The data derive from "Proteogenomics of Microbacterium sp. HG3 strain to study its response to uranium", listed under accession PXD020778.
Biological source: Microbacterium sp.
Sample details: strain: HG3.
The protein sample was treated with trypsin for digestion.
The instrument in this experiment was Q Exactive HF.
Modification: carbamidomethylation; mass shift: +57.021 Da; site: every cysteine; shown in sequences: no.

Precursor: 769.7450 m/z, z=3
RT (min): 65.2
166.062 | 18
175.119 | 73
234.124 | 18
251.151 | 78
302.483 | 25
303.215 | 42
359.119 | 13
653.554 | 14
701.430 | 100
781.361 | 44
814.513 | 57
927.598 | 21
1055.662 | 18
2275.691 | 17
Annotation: 175.12 -> y1 | 251.15 -> b2 | 303.22 -> y2 | 359.12 -> int. DQD | 701.43 -> y6 | 781.36 -> b8 | 814.51 -> y7 | 927.60 -> y8 | 1055.66 -> y10
Candidate peptides: {"LHEAMGAAIDQDGALIGIVEKR": "90%"}
Elemental formula: C99H167N29O32S; Theoretical neutral mass: 2306.2053 Da; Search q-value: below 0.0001; Observed mass: 2306.213 Da; Residues the ladder does not order: L1-H2, E3-A8, I9-D12, G13-A14, G17-E20